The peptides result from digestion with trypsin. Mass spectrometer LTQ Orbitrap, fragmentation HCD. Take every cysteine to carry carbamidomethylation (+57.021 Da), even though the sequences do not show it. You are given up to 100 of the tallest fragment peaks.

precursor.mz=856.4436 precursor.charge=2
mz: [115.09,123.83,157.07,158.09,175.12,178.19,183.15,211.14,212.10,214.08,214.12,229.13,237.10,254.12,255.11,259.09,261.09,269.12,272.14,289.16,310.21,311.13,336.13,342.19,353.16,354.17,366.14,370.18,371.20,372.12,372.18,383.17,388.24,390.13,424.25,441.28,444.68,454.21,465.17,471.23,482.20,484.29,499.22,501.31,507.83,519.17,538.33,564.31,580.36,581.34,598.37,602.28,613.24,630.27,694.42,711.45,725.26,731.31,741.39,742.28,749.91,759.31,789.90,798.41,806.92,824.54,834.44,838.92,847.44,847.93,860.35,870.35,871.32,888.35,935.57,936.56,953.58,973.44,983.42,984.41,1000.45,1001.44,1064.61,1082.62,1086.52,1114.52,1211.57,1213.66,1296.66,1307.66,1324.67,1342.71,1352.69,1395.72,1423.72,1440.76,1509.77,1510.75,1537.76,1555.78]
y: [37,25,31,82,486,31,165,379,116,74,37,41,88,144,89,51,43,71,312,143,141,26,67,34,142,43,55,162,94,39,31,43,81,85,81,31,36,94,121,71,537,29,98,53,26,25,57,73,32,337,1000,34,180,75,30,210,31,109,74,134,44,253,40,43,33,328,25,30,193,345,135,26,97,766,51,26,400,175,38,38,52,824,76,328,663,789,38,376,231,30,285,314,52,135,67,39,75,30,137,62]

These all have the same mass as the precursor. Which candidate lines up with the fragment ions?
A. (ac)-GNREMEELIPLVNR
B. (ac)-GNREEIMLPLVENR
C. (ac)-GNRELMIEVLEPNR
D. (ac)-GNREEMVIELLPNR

A, peptide (ac)-GNREMEELIPLVNR.

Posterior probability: 99%
Annotation: 158.09 = y1-17, 175.12 = y1, 183.15 = int. IP-28, 211.14 = int. IP, 214.08 = b2, 214.12 = int. VN, 259.09 = int. EE, 261.09 = int. EM, 272.14 = y2-17, 289.16 = y2, 310.21 = int. PLV, 342.19 = a3, 353.16 = b3-17, 370.18 = b3, 371.20 = y3-17, 372.12 = int. EME-18, 372.18 = int. EEL, 390.13 = int. EME, 424.25 = int. PLVN, 444.68 = b7(2+), 471.23 = a4, 482.20 = b4-17, 484.29 = y4-17, 499.22 = b4, 501.31 = y4, 581.34 = y5-17, 598.37 = y5, 613.24 = b5-17, 630.27 = b5, 694.42 = y6-17, 711.45 = y6, 741.39 = y12-17(2+), 742.28 = b6-17, 749.91 = y12(2+), 759.31 = b6, 798.41 = y13-17(2+), 806.92 = y13(2+), 824.54 = y7, 847.44 = precursor-18(2+), 847.93 = precursor-17(2+), 860.35 = a7, 870.35 = b7-18, 871.32 = b7-17, 888.35 = b7, 935.57 = y8-18, 936.56 = y8-17, 953.58 = y8, 973.44 = a8, 983.42 = b8-18, 984.41 = b8-17, 1001.44 = b8, 1064.61 = y9-18, 1082.62 = y9, 1086.52 = a9, 1114.52 = b9, 1211.57 = b10, 1213.66 = y10, 1342.71 = y11, 1423.72 = b12, 1509.77 = a13, 1537.76 = b13